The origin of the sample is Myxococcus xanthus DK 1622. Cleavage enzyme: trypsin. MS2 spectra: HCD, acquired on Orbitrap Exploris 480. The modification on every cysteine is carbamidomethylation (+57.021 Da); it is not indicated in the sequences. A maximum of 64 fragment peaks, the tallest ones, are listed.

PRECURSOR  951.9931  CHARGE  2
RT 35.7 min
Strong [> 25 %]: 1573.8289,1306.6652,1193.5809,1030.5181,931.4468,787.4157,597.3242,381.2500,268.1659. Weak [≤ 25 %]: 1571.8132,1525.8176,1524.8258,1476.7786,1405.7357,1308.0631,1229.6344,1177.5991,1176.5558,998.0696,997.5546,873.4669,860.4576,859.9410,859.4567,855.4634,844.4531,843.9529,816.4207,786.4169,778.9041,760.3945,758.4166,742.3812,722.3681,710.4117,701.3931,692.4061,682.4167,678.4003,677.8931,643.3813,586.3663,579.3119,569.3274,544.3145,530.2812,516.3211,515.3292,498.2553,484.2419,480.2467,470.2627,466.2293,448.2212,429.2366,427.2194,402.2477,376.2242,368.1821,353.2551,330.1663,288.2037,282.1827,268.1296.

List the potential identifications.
{"SELPAVLYVDDDALNLR": "very high, 99%"}

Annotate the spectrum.
internal-PAV	268.1659
internal-LPA	282.1827
y2	288.2037
b3	330.1663
internal-VLY	376.2242
internal-LPAV	381.2500
y3	402.2477
b4	427.2194
y8++	466.2293
a5	470.2627
b5-H2O	480.2467
b5	498.2553
y4	515.3292
internal-PAVLY	544.3145
a6	569.3274
b6-H2O	579.3119
y5	586.3663
b6	597.3242
internal-PAVLYV	643.3813
a7	682.4167
b7-H2O	692.4061
y6	701.3931
b7	710.4117
y14-NH3++	778.9041
y14++	787.4157
y7	816.4207
y15++	843.9529
y15++ 13C	844.4531
b8-H2O	855.4634
b8	873.4669
y8	931.4468
y9	1030.5181
y10-NH3	1176.5558
y10	1193.5809
y11	1306.6652
y12	1405.7357
y13	1476.7786
y14	1573.8289

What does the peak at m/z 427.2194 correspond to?
The signal at m/z 427.2194 corresponds to b4, namely the first 4 residues (SELP), charge 1+.

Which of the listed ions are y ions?
y2, y3, y4, y5, y6, y7, y8, y9, y10, y11, y12, y13, y14 and y15.

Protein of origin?
histidine kinase (asgA, Q1D8Y4), residues 4 to 20.

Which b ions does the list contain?
b3, b4, b5, b6, b7 and b8.